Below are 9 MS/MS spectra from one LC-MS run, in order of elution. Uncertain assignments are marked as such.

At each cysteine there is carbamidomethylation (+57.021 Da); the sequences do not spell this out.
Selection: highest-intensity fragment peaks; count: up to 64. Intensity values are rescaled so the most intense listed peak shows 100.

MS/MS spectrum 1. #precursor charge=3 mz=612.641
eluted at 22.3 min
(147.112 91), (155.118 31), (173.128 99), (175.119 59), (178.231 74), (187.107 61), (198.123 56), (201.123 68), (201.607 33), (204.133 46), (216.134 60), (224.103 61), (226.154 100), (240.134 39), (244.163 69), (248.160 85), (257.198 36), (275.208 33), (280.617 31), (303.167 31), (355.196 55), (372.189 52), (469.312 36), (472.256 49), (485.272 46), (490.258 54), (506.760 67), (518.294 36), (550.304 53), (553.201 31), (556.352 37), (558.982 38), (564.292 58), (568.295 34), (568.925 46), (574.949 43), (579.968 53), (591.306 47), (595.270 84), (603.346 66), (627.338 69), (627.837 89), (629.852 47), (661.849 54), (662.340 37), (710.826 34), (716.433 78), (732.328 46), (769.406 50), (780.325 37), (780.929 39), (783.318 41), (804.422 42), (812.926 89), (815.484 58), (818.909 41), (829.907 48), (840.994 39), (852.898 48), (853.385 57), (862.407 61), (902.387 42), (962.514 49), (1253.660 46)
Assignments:
147.11	y1
173.13	a2
201.12	b2
248.16	y2
303.17	internal-SSK
472.26	y4-H2O
485.27	b5-H3PO4
490.26	y4
550.30	y9++
568.30	b11-H3PO4++
591.31	parent-CH4SO+++
603.35	y5
627.34	y11++
627.84	y11++ M+1
661.85	y12-H3PO4++
710.83	y12++
716.43	y6
769.41	y14-H3PO4++
812.93	y15-H3PO4++
815.48	y7
852.90	y15-H2O++
1253.66	y11
Proposed peptides:
* ISSKS[Phospho]PGHM[Oxidation]VILNQTK, probability 98%
Cleavages seen: 10 of 15
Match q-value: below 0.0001

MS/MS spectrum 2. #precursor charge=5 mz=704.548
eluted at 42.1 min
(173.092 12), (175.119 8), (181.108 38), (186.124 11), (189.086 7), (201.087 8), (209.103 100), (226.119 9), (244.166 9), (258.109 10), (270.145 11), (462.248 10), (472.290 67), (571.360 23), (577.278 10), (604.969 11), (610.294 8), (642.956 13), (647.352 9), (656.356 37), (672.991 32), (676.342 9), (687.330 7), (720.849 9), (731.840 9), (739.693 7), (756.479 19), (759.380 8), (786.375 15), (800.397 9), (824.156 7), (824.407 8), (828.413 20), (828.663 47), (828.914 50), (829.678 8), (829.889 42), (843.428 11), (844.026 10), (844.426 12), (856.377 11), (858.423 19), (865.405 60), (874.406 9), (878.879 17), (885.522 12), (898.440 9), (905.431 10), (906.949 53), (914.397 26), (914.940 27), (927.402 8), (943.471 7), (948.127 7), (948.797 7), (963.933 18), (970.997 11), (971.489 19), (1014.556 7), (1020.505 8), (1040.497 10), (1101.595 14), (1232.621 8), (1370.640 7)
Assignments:
175.12	y1
181.11	a2
209.10	b2
226.12	internal-APG
462.25	b5
472.29	y4
571.36	y5
604.97	y17+++
731.84	b14-NH3++
756.48	y7
858.42	y16++
885.52	y8
898.44	y17-NH3++
906.95	y17++
948.13	y26+++
971.00	y18++
1014.56	y9
1101.60	y10
1232.62	y11
Proposed peptides:
* HAPGVSKEDAEEQTVKPGPEEAMSEEGKVPLSR, probability 90%
Cleavages seen: 14 of 32
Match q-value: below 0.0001

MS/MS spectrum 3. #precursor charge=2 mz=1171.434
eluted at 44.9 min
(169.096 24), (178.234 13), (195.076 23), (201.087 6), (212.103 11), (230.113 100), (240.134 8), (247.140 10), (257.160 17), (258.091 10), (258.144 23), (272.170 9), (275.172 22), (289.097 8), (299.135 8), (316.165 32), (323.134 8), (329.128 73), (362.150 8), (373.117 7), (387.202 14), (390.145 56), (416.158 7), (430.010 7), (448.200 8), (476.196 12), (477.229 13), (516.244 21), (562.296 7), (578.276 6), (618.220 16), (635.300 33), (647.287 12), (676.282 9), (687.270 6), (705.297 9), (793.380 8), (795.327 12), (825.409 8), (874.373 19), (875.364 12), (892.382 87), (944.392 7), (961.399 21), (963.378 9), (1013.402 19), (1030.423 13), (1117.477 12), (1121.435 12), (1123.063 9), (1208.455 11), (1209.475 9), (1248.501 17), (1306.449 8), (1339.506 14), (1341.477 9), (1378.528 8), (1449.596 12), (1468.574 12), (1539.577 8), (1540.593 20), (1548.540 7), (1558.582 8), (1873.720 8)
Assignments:
169.10	internal-PA
201.09	internal-AE
212.10	b2-H2O
230.11	b2
257.16	y2-H2O
258.09	internal-CP
258.14	y2-NH3
275.17	y2
289.10	internal-QC
316.17	internal-PAF
329.13	internal-CPA
362.15	a3
373.12	b3-NH3
387.20	internal-PAFA
390.15	b3
416.16	internal-PCGT
476.20	internal-CPAF
477.23	y4
516.24	internal-PAFAE
578.28	y5
618.22	internal-PCGTSD
635.30	y6
647.29	internal-PAFAEM
705.30	b6
795.33	y7
874.37	y8-H2O
875.36	y8-NH3
892.38	y8
961.40	y9-H3PO4
1121.44	y10-H3PO4
1208.46	y11-H3PO4
1306.45	y11
1339.51	y12-H3PO4
1539.58	y14-H3PO4
Proposed peptides:
* TQCPAFAEMSCS[Phospho]PCGTSDQK, probability 98%
Cleavages seen: 10 of 19

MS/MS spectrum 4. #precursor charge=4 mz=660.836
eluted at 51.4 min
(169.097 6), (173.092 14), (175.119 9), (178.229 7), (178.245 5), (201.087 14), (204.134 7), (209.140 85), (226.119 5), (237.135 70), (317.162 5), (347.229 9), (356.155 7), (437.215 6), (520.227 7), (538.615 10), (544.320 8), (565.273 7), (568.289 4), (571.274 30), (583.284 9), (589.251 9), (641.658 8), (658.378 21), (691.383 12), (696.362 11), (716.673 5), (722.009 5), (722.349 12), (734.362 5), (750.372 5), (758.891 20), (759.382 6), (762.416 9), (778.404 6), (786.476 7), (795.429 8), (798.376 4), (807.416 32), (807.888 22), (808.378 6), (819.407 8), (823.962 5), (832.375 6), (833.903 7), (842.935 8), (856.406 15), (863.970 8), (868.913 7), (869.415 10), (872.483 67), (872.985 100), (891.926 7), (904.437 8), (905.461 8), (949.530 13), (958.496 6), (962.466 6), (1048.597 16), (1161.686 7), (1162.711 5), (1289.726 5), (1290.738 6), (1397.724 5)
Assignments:
175.12	y1
520.23	b4
544.32	y4
589.25	b5-H2O
691.38	y5
762.42	y6
832.38	b7
868.91	b15++
869.42	b15++ M+1
904.44	b16++
958.50	y9-NH3
Proposed peptides:
* RS[Phospho]PVSPQLQQQHQAAAAAFLQQR, probability 85%
Cleavages seen: 8 of 22
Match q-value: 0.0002
Probably co-isolated: HVPGGGSVQIVYKPVDLSK, charge 3, m/z 660.70; its peaks: b2 237.14, y3 347.23, y6 658.38, y7 786.48, b9 819.41, y8 949.53, y9 1048.60, y10 1161.69

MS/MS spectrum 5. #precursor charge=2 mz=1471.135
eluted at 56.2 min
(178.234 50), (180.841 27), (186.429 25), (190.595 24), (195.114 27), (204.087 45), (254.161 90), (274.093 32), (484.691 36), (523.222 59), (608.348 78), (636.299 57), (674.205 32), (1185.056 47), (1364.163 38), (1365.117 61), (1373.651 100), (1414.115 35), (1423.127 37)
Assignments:
254.16	b2
523.22	y4
608.35	b6-H3PO4
636.30	y5
Proposed peptides:
* RPVSVS[Phospho]PSS[Phospho]SQEISENQYAVICSEK, probability 10%
* RPVSVS[Phospho]PSSSQEISENQY[Phospho]AVICSEK, probability 10%
* RPVSVS[Phospho]PSSS[Phospho]QEISENQYAVICSEK, probability 10%
* RPVSVS[Phospho]PS[Phospho]SSQEISENQYAVICSEK, probability 10%
Same sequence; the site is what is uncertain.

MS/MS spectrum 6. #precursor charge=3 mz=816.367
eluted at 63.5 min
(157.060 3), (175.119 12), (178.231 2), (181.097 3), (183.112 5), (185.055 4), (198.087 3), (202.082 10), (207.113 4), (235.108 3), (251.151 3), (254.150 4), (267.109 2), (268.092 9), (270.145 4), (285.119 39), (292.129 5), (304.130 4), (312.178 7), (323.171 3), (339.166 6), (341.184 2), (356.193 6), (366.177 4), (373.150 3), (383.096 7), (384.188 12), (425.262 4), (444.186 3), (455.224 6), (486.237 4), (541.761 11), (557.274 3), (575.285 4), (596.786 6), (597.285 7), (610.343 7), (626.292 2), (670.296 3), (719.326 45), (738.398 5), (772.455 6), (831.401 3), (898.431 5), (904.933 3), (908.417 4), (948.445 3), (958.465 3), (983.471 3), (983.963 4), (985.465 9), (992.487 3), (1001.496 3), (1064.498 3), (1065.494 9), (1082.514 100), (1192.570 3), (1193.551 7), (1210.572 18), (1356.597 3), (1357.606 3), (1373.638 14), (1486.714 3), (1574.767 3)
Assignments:
175.12	y1
185.06	b2-NH3
202.08	b2
207.11	internal-SF-CO
235.11	internal-SF
251.15	internal-LH
285.12	b3-H3PO4
292.13	internal-YQ
312.18	y2
383.10	b3
384.19	b4-H3PO4
425.26	y3
455.22	b5-H3PO4
541.76	y9++
596.79	y10-H2O++
597.29	y10-H2O++ M+1
610.34	y5
738.40	y6
898.43	y7
983.47	y17++
985.47	y8
1064.50	y9-H2O
1065.49	y9-NH3
1082.51	y9
1192.57	y10-H2O
1193.55	y10-NH3
1210.57	y10
1356.60	y11-NH3
1357.61	y11-NH3 M+1
1373.64	y11
1486.71	y12
Proposed peptides:
* SNT[Phospho]VASFSSLYQPSCQGQLHR, probability 95%
Cleavages seen: 14 of 20
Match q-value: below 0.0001

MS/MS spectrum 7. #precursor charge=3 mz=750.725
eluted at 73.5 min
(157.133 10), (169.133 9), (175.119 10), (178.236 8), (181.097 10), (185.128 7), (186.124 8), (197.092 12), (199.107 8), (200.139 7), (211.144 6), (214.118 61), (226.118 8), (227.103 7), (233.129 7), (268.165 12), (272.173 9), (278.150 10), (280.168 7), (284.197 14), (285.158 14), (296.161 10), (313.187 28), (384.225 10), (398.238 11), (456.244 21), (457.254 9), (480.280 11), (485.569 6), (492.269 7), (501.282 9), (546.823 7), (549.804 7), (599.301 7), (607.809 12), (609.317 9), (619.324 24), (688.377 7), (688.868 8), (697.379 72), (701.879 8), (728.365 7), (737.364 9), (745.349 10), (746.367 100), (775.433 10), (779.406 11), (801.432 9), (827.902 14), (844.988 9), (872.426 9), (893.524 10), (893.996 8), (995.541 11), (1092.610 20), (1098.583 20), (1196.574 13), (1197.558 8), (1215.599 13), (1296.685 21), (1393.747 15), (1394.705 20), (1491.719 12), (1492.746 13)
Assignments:
157.13	internal-AL-CO
181.10	internal-PT-H2O
185.13	internal-AL
186.12	a2
197.09	b2-NH3
199.11	internal-PT
214.12	b2
284.20	internal-VAL
285.16	internal-NVA
296.16	b3-NH3
313.19	b3
384.23	b4
398.24	internal-NVAL
480.28	b5-NH3
549.80	y10-H3PO4++
619.32	y5
697.38	y13-H3PO4++
737.36	y13-H2O++
746.37	y13++
801.43	y7-H3PO4
827.90	y14++
1196.57	y10
1296.69	y12-H3PO4
1393.75	y13-H3PO4
1491.72	y13
Proposed peptides:
* VNVALVYPPTPTVIS[Phospho]PCSKK, probability 98%
Cleavages seen: 7 of 19

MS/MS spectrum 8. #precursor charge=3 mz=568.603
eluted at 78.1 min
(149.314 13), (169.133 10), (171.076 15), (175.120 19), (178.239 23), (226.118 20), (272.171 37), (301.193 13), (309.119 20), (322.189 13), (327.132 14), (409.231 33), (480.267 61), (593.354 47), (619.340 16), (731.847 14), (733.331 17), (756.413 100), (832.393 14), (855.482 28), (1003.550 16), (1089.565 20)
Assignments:
175.12	y1
272.17	y2
322.19	internal-LAH
409.23	y3
480.27	y4
593.35	y5
756.41	y6
855.48	y7
Proposed peptides:
* AS[Phospho]TQFSFVYLAHPR, probability 50%
* AST[Phospho]QFSFVYLAHPR, probability 35%
* ASTQFS[Phospho]FVYLAHPR, probability 10%
Same sequence; the site is what is uncertain.

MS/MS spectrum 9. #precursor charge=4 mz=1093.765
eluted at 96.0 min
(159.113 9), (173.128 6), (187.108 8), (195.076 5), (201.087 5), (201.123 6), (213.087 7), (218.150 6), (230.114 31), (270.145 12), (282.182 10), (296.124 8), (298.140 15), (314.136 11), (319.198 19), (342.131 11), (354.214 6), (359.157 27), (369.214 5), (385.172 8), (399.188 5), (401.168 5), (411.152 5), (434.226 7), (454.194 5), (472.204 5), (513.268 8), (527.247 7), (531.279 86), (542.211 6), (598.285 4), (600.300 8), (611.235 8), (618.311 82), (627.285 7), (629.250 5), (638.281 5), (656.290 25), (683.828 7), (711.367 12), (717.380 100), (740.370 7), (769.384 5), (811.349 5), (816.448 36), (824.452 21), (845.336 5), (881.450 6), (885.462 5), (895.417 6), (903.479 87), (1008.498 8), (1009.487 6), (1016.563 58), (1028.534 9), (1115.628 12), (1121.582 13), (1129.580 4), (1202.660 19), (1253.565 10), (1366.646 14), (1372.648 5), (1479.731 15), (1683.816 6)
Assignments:
159.11	internal-SV-CO
187.11	internal-SV
201.09	internal-AE
201.12	y2-NH3
213.09	b2-NH3
218.15	y2
230.11	b2
296.12	internal-PDT-H2O
298.14	internal-EPA
314.14	internal-PDT
319.20	y3
342.13	b3-NH3
354.21	internal-PQK
359.16	b3
385.17	internal-PDTA
399.19	internal-VSPD
401.17	internal-SPDT
434.23	y4
513.27	y5-H2O
527.25	b5
531.28	y5
542.21	internal-PEDAE
598.29	internal-PQKDE
600.30	y6-H2O
618.31	y6
627.29	b11++
638.28	b6-H2O
656.29	b6
683.83	b12++
711.37	internal-PQKDEL
717.38	y7
740.37	b13++
816.45	y8
885.46	y9-H2O
903.48	y9
1009.49	b9
1016.56	y10
1115.63	y11
1202.66	y12
1253.57	b11
1366.65	b12
1479.73	b13
1683.82	b15
Proposed peptides:
* TQEPAEPQKDELLGFTDQSFS[Phospho]PEDAESLSVLSVVSPDTAK, probability 65%
* TQEPAEPQKDELLGFTDQS[Phospho]FSPEDAESLSVLSVVSPDTAK, probability 20%
* TQEPAEPQKDELLGFTDQSFSPEDAES[Phospho]LSVLSVVSPDTAK, probability 10%
* TQEPAEPQKDELLGFT[Phospho]DQSFSPEDAESLSVLSVVSPDTAK, probability 5%
Same sequence; the site is what is uncertain.

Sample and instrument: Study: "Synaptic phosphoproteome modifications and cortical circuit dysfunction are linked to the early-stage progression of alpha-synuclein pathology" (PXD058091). The sample analysed here came from Mus musculus. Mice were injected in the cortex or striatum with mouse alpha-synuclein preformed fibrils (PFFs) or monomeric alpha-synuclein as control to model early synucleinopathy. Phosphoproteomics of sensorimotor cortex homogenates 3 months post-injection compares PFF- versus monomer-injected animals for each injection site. Sample details: strain: C57; material: sensorimotor cortex homogenate; treatment: alpha-synuclein preformed fibrils; time: 3 months post-injection; extract: phosphopeptide enrichment (PolyMAC). The proteins were cleaved with trypsin. Measured on Orbitrap Fusion Lumos (HCD).